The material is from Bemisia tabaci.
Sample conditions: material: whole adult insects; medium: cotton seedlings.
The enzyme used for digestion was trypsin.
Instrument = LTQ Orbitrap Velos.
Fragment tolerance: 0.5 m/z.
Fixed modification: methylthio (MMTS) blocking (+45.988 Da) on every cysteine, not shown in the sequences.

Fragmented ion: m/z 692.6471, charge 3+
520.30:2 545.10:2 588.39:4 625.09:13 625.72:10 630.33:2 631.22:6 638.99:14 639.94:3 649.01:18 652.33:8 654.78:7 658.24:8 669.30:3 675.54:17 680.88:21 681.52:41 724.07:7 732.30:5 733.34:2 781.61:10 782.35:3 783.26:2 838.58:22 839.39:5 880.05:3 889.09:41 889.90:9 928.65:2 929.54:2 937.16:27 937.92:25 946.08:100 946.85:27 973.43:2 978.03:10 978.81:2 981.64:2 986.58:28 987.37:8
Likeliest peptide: NANTNDAVTSNNKPDSEER
Reliability: confident
Chemical formula: C80H130N28O37; Backbone bonds with an ion: 10 of 18; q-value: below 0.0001; Order not fixed by the main ion series: A7-V8, S10-K13, P14-D15, S16-R19
Fragment matches: y4 (520.30), y6 (732.30), y10++ (588.39), y11++ (638.99), y13++ (724.07), y14++ (781.61), y15++ (838.58), y16++ (889.09), y17++ (946.08), y18++ (981.64), y18+++ (654.78), y16-H2O++ (880.05), y17-H2O++ (937.16), b8-H2O (782.35), y6 M+1 (733.34), b8-H2O M+1 (783.26)